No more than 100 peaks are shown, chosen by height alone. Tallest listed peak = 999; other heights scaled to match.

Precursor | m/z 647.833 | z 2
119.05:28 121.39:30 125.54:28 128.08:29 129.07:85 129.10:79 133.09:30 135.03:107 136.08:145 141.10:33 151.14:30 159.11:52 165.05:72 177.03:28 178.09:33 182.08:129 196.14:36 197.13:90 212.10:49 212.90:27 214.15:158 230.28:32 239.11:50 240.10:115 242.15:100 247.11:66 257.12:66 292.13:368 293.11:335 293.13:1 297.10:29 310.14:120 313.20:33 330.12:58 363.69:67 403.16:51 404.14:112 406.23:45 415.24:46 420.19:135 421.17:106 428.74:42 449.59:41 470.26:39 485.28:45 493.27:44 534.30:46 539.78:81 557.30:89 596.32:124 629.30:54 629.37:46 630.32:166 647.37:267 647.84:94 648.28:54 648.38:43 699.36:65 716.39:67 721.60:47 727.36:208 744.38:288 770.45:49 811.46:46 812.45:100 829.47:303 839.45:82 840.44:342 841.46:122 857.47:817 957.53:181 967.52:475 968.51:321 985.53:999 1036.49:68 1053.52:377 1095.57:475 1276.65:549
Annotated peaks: 136.08 [immonium Y], 182.08 [y1], 214.15 [a2], 242.15 [b2], 257.12 [int QQ], 292.13 [y2-18], 293.11 [y2-17], 293.13 [y2-18 iso1], 310.14 [y2], 363.69 [b6-18^2], 420.19 [y3-18], 421.17 [y3-17], 485.28 [b4], 493.27 [b8^2], 557.30 [b9^2], 596.32 [b5-17], 716.39 [a6], 727.36 [b6-17], 744.38 [b6], 829.47 [a7], 839.45 [b7-18], 840.44 [b7-17], 857.47 [b7], 957.53 [a8], 967.52 [b8-18], 968.51 [b8-17], 985.53 [b8], 1036.49 [y8-17], 1053.52 [y8], 1095.57 [b9-18]
Match: QISRQMIQQY
ID confidence: very high
Chemical formula: C55H91N17O17S; Calculated mass: 1293.6500 Da; Bonds covered: 6 of 9; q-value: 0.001; From protein: Chromodomain-helicase-DNA-binding protein 6 (CHD6, Q8TD26); Protein positions: 543-552; Taxon: Homo sapiens; Order not shown by the fragments: Q1-I2, S3-R4, Q5-M6

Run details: The sample was obtained from Homo sapiens. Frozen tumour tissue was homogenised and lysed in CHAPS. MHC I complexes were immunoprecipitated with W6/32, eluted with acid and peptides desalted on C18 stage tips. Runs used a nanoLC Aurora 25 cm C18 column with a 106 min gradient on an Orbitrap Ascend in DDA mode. The sample: material: primary tumor tissue (colon); clinical group: gastrointestinal stromal tumor; extract: HLA class I peptides (W6/32 immunoprecipitation). Proteolytic digestion was not part of the sample preparation. Instrument used: Orbitrap Ascend.